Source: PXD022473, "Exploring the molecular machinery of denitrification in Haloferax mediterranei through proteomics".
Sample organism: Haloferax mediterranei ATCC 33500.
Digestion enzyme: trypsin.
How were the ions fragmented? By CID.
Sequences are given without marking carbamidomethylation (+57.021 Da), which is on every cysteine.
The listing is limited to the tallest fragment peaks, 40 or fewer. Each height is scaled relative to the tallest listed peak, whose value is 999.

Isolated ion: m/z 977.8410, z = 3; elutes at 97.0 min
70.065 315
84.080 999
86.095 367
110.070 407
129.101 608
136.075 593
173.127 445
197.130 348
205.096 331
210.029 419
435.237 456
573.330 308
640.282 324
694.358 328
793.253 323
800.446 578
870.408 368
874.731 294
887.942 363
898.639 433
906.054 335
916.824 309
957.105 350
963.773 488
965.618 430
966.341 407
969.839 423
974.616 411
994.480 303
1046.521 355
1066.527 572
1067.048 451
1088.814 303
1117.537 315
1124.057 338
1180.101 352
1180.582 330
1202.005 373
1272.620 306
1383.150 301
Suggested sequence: KETTINLPFITATDSGPVHLEYDLTR
Est. probability: 0.60
Could also be: none
Precursor neutral mass: 2930.501 Da
Labelled peaks: 84.08 imm K-NH3, 136.08 imm Y, 800.45 b7+, 1066.53 y19++, 110.07 imm H, 86.10 imm L/I, 887.94 y16++, 1046.52 y8+, 1180.10 y21++, 70.07 imm P, 573.33 b5+